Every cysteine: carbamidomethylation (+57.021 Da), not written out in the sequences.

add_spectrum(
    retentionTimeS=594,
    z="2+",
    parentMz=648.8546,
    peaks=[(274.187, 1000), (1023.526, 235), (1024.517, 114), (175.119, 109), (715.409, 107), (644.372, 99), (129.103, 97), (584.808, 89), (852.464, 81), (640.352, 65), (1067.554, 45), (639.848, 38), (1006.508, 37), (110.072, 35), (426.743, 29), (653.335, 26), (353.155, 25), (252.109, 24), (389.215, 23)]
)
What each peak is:
- 175.119: y1
- 274.187: y2
- 389.215: y3
- 644.372: y6
- 715.409: y7
- 852.464: y8
- 426.743: y8++
- 1067.554: y10
- 584.808: y11++
- 653.335: b6
- 1023.526: b10
- 639.848: parent-H2O++
- 252.109: NH internal
- 353.155: TNH internal
- 110.072: imm(H)
Top candidate: KTTNHAGVVDVR (0.99)
Elemental formula: C54H93N19O18
Calculated monoisotopic mass: 1295.6946 Da
Bond coverage: 8 of 11
Source protein: Uncharacterized protein (MXAN_4211, Q1D4N7)
Position in protein: 218-229
Precursor neutral mass: 1295.695 Da
Residues the ladder does not order: T3-N4, G7-V9

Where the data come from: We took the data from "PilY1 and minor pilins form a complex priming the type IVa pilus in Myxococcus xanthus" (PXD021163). The biological material was derived from Myxococcus xanthus DK 1622. Experimental condition: strain: DK1622 derivative. Protease used: trypsin. MS instrument: Q Exactive.